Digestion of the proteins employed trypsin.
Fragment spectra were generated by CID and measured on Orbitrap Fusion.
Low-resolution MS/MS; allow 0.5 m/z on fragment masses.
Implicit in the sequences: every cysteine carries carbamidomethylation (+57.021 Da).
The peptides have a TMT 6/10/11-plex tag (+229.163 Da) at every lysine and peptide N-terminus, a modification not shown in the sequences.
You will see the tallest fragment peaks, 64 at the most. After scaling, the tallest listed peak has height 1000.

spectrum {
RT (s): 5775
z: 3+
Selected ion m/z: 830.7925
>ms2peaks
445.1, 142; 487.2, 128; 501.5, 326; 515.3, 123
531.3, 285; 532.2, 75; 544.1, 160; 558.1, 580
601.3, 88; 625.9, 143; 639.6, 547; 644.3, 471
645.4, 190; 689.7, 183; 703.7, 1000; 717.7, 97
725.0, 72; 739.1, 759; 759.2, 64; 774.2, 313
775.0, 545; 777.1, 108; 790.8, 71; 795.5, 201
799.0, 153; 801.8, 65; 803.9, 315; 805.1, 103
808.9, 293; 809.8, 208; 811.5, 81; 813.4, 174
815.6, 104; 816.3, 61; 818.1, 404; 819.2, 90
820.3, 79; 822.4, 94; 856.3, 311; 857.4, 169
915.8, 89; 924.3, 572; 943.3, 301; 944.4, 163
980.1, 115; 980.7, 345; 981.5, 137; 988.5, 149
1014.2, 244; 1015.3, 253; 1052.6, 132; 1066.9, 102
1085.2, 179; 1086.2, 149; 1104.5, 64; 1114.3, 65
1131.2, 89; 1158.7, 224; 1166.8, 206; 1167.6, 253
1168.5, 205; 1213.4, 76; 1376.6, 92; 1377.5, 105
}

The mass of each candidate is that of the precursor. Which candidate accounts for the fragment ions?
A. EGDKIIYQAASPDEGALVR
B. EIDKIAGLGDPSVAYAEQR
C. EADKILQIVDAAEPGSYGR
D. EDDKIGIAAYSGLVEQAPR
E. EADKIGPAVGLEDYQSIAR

Best fit: A
b and y ions with a match: 26 for A, 5 for B, 3 for C, 3 for D and 6 for E.

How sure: 99%
What each peak is: y(5) at 515.3, y(6) at 644.3, y(7) at 759.2, y(8) at 856.3, y(9) at 943.3, y(12) at 1213.4, y(13) at 1376.6, y(15) 2+ at 801.8, y(16) 2+ at 980.7, y(18) 2+ at 1066.9, b(3) at 531.3, b(5) 2+ at 501.5, b(6) at 1114.3, b(6) 2+ at 558.1, b(7) 2+ at 639.6, b(8) 2+ at 703.7, b(9) 2+ at 739.1, b(10) 2+ at 774.2, b(11) 2+ at 818.1, b(13) 2+ at 924.3, b(14) 2+ at 988.5, b(16) 2+ at 1052.6, b(18) 2+ at 1158.7, b(11)-H2O 2+ at 808.9, b(3) isotope at 532.2, y(6) isotope at 645.4, y(8) isotope at 857.4, y(9) isotope at 944.4